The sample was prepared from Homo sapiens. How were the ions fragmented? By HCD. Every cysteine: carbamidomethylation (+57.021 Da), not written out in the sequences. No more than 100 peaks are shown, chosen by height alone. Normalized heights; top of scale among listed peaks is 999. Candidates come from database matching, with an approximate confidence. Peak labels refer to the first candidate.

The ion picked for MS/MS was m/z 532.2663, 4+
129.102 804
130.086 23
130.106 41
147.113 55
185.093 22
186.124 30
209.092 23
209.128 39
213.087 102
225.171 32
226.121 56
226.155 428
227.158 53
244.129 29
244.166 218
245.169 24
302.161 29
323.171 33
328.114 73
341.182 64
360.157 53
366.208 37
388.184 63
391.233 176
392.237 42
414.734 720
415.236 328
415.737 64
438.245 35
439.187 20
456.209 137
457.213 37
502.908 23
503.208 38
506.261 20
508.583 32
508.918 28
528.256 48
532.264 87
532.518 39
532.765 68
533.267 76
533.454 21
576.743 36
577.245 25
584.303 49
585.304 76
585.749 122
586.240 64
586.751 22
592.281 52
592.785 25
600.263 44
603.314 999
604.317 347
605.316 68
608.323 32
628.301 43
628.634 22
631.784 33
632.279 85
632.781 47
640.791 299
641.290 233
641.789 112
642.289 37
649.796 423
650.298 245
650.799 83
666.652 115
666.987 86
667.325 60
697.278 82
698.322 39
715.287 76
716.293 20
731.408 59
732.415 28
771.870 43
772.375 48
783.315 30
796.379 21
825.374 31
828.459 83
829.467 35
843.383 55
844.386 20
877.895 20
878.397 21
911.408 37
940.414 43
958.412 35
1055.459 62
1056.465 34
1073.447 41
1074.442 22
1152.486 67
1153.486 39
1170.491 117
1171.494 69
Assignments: 147.113 = y(1), 244.166 = y(2), 391.233 = y(3), 506.261 = y(4), 603.314 = y(5), 302.161 = y(5)(2+), 731.408 = y(6), 366.208 = y(6)(2+), 828.459 = y(7), 414.734 = y(7)(2+), 608.323 = y(11)(2+), 771.870 = y(14)(2+), 666.652 = y(18)(3+), 226.155 = b(2), 341.182 = b(3), 456.209 = b(4), 584.303 = b(5), 796.379 = b(7), 911.408 = b(8), 1055.459 = b(10), 592.281 = b(11)(2+), 649.796 = b(12)(2+), 698.322 = b(13)(2+), 508.583 = b(14)(3+), 628.301 = b(17)(3+), 129.102 = y(1)-H2O, 130.086 = y(1)-NH3, 585.304 = y(5)-H2O, 209.128 = b(2)-NH3, 323.171 = b(3)-H2O, 439.187 = b(4)-NH3, 640.791 = b(12)-H2O(2+), 532.264 = prec(4+), 185.093 = internal PD-CO, 186.124 = internal GK, 213.087 = internal PD, 244.129 = internal DK, 328.114 = internal PDD, 360.157 = internal PDF, 388.184 = internal DSGK, 600.263 = internal PDDSGK, 130.106 = y(1)-H2O iso1, 227.158 = b(2) iso1, 245.169 = y(2) iso1, 392.237 = y(3) iso1, 415.236 = y(7)(2+) iso1, 415.737 = y(7)(2+) iso2, 457.213 = b(4) iso1, 508.918 = b(14)(3+) iso1, 532.518 = prec(4+) iso1, 532.765 = prec(4+) iso2, 592.785 = b(11)(2+) iso1, 604.317 = y(5) iso1, 605.316 = y(5) iso2, 628.634 = b(17)(3+) iso1, 641.290 = b(12)-H2O(2+) iso1, 641.789 = b(12)-H2O(2+) iso2, 642.289 = b(12)-H2O(2+) iso3, 650.298 = b(12)(2+) iso1, 650.799 = b(12)(2+) iso2, 666.987 = y(18)(3+) iso1, 667.325 = y(18)(3+) iso2, 732.415 = y(6) iso1, 772.375 = y(14)(2+) iso1, 829.467 = y(7) iso1, 1056.465 = b(10) iso1
Peptide call: KPDDKPDDSGKDPKPDFPK - very strong
PTMs: none
Formula: C93H144N24O33
Theoretical neutral mass: 2125.0328 Da
Matched intensity: 83%
From protein: Uncharacterized protein C5orf46 (C5orf46, Q6UWT4)
Residues: 29-47
Taxon: Homo sapiens
Precursor neutral mass: 2125.036 Da
Order taken from the database: P6-D7, S9-G10